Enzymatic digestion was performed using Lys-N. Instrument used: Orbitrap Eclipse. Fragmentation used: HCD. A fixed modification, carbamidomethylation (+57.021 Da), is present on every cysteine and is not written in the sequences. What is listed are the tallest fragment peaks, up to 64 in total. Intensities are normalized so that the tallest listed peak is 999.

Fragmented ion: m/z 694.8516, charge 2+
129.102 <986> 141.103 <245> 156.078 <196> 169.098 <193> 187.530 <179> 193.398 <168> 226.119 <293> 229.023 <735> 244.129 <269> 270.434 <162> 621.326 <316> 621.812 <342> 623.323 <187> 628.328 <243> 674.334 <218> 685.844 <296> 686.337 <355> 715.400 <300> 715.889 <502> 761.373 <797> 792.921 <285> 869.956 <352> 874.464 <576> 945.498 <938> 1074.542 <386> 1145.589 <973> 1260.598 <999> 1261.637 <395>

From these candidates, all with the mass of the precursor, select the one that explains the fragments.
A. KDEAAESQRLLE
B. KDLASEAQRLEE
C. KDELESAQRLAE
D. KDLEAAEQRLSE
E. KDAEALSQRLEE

Candidate E: KDAEALSQRLEE.

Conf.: 99%
Peak labels: {"226.119": "b2-18", "244.129": "b2", "621.326": "b11^2+", "621.812": "y11-18^2+", "628.328": "b6", "674.334": "y5", "685.844": "parent-18^2+", "686.337": "parent-17^2+", "761.373": "y6", "874.464": "y7", "945.498": "y8", "1074.542": "y9", "1145.589": "y10", "1260.598": "y11"}